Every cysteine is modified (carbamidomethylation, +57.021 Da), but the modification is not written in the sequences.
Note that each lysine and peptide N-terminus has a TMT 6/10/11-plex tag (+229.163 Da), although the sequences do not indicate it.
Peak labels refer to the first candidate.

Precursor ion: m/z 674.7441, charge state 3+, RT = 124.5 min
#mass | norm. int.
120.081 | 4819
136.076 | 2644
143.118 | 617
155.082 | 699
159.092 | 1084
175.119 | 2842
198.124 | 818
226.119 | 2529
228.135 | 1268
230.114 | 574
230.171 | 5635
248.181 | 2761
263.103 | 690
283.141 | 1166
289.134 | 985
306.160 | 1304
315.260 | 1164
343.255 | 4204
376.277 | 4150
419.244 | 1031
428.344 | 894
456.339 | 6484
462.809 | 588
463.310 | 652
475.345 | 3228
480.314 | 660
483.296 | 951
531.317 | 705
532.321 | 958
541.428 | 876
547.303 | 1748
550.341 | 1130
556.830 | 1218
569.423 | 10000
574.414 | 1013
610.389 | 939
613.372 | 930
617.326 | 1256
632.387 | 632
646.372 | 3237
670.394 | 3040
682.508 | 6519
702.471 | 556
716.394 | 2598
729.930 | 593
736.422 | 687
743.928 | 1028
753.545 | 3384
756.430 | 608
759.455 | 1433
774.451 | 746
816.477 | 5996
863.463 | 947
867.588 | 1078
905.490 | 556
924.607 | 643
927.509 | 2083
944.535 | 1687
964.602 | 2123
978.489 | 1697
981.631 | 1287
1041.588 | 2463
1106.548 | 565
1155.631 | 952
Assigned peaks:
- y1 +R, 175.119
- y2 +M, 306.160
- y3 +I, 419.244
- y4 +Q, 547.303
- y5 +V, 646.372
- y6 +L, 759.455
- y7 +G, 816.477
- y8 +Q, 944.535
- y9 +P, 1041.588
- y11 +GG, 1155.631
- b1 +L, 343.255
- b2 +I, 456.339
- b3 +I, 569.423
- b4 +L, 682.508
- b5 +A, 753.545
- b6 +N, 867.588
- b7 +G, 924.607
- b8 +G, 981.631
- y2-17, 289.134
- y8-17, 927.509
- b8-17, 964.602
- a1, 315.260
- a2, 428.344
- a3, 541.428
- int GP, 155.082
- int PQ-28, 198.124
- int PQ, 226.119
- int VQ, 228.135
- int GPQ, 283.141
- cleaved tag, 230.171
ID: LIILANGGPQGLVQIMR
How sure: confident, 99%
Also possible: n/a
Chemical formula: C88[13C]4H161N24[15N]O23S
Monoisotopic mass: 2021.2022 Da
Precursor error: +4.1 ppm
Share of listed intensity explained: 63%
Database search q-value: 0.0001
Source protein: Junction plakoglobin (Jup, Q02257)
Residues: 304-320
Taxon: Mus musculus
Likely co-fragmented peptide: WNSVFDQLTQVVK (3+, m/z 674.72): y1 376.277, y2 475.345, y3 574.414, b3 617.326, y4 702.471, b4 716.394, b5 863.463, b6 978.489, b7 1106.548

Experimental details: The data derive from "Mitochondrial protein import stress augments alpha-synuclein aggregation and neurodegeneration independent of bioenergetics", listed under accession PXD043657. Taxonomy: Mus musculus. Recorded for this sample: material: spinal cord, Triton X-100 insoluble fraction; extract: 0.5% Triton X-100 insoluble fraction. Peptides were generated by digestion with trypsin. The data come from Orbitrap Fusion Lumos.